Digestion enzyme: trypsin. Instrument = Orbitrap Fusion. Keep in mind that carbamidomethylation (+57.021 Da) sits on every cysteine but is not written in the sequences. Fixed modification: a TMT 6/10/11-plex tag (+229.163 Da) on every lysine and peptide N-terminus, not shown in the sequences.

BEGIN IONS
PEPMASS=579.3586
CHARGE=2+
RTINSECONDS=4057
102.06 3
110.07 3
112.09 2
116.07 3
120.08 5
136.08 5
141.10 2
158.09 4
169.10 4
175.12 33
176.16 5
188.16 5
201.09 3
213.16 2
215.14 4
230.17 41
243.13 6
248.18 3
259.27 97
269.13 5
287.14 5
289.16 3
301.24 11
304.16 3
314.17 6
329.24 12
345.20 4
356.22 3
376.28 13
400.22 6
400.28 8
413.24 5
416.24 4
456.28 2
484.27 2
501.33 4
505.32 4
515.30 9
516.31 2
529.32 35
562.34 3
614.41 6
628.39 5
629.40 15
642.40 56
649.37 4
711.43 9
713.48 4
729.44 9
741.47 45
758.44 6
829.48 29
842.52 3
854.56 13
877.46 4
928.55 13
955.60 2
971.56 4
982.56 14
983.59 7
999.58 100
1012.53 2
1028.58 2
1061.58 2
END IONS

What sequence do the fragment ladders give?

With m/z 579.3586 and charge 2+, the precursor has a neutral mass of 1156.703 Da.

y ladder, starting at 19.018 for water plus a proton, read from the C-terminus:
y1 175.12: +156.10 = R
y2 304.16: +129.04 = E
y4 516.31: +212.15 = a gap, perhaps L/I + V
y5 629.40: +113.09 = L/I
y6 758.44: +129.04 = E
y7 829.48: +71.04 = A
Last y ion to whole peptide (MH+): 328.23 = V with the terminal +229.16

b series, read from the N-terminus, starting from a proton (1.007):
b1 329.24: +328.23 = V with the terminal +229.16
b2 400.28: +71.04 = A
b3 529.32: +129.04 = E
b4 642.40: +113.08 = L/I
b5 741.47: +99.07 = V
b6 854.56: +113.09 = L/I
Last b ion to MH+ minus water: 285.14 = a gap, perhaps E + R, or V + W

So the match is VAELVLER, and its mass works out to 1156.702 Da. Telling L from I takes more than these masses.

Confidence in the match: 99%
Annotation: 102.06 Imm-E; 112.09 Imm-R-NH3; 158.09 y1-NH3; 175.12 y1; 201.09 AE internal; 213.16 LV internal; 215.14 EL-CO internal; 230.17 intact tag; 243.13 EL internal; 287.14 y2-NH3; 301.24 a1; 304.16 y2; 314.17 AEL internal; 329.24 b1; 400.22 y3-NH3; 400.28 b2; 413.24 AELV internal; 501.33 a3; 516.31 y4; 529.32 b3; 614.41 a4; 629.40 y5; 642.40 b4; 713.48 a5; 741.47 b5; 758.44 y6; 829.48 y7; 854.56 b6